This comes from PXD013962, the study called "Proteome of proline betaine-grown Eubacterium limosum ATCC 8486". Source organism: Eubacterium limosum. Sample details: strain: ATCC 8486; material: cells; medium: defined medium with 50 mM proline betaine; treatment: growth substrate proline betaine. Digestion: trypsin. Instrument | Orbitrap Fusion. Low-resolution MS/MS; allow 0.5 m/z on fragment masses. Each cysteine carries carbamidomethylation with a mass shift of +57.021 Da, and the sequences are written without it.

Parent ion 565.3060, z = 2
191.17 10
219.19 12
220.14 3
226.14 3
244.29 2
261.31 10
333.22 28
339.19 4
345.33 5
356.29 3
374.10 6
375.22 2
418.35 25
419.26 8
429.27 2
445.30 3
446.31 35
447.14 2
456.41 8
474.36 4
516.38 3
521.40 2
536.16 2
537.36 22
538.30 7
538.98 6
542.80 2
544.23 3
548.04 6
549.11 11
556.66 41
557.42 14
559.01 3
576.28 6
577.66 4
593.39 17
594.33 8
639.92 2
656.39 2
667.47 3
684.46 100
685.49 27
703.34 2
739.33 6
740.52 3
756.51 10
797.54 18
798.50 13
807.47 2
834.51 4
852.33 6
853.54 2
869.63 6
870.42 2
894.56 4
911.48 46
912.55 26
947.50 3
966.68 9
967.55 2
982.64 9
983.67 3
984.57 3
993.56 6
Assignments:
- y2, 261.31
- y4, 537.36
- y5, 684.46
- y6, 797.54
- y7, 911.48
- y7^2+, 456.41
- y8, 982.64
- b2, 219.19
- b3, 333.22
- b4, 446.31
- b5, 593.39
- b6, 756.51
- b7, 869.63
- y2-17, 244.29
- y3-18, 356.29
- y5-17, 667.47
- y7-17, 894.56
- b4-17, 429.27
- b5-17, 576.28
- b6-17, 739.33
- a2, 191.17
- a4, 418.35
- precursor-18^2+, 556.66
- b4 M+1, 447.14
- y4 M+1, 538.30
- b5 M+1, 594.33
- y5 M+1, 685.49
- b6-17 M+1, 740.52
- y7 M+1, 912.55
Best hit: FANIFYLNK (99%)
Mods: none; Chemical formula: C56H80N12O13; Calculated monoisotopic mass: 1128.5968 Da; Mass error: +0.6 ppm; Intensity explained: 76%; Bonds covered: 7 of 8; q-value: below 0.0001; Order not fixed by the main ion series: N8-K9